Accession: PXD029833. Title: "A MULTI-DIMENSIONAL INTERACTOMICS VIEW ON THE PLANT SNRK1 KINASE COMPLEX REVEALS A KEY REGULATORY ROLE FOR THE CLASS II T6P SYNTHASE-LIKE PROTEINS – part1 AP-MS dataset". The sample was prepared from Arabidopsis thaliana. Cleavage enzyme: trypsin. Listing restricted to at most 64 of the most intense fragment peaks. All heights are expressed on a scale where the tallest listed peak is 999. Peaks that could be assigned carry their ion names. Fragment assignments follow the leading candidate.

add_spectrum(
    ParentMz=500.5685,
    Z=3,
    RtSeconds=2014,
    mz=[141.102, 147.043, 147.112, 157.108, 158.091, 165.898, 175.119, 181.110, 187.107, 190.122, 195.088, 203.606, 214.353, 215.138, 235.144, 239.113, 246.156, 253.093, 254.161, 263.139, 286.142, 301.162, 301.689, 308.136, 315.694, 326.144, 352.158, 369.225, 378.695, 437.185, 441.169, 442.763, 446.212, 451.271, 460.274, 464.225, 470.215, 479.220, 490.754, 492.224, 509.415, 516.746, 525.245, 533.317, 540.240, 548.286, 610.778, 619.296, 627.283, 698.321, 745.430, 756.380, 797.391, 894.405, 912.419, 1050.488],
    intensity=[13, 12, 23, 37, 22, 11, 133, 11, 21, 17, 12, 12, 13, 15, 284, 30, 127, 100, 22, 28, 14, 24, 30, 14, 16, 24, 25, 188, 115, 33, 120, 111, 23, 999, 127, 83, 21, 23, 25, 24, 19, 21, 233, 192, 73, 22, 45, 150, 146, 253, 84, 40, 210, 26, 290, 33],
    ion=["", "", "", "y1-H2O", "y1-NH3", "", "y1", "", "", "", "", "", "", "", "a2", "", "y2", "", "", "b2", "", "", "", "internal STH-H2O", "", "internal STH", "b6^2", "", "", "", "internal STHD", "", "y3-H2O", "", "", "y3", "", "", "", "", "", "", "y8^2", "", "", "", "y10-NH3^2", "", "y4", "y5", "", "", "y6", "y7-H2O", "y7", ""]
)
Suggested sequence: YVSTHDVAYW[Dioxidation]AR
Chance of being right: 90%
PTMs: dioxidation on W10; Formula: C68H94N18O21; Theoretical neutral mass: 1498.6841 Da; Precursor mass error: -0.3 ppm; Matched intensity: 44%; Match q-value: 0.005; From protein: Alpha,alpha-trehalose-phosphate synthase [UDP-forming] 5 (TPS5, O23617); Protein positions: 527-538; Observed mass: 1498.684 Da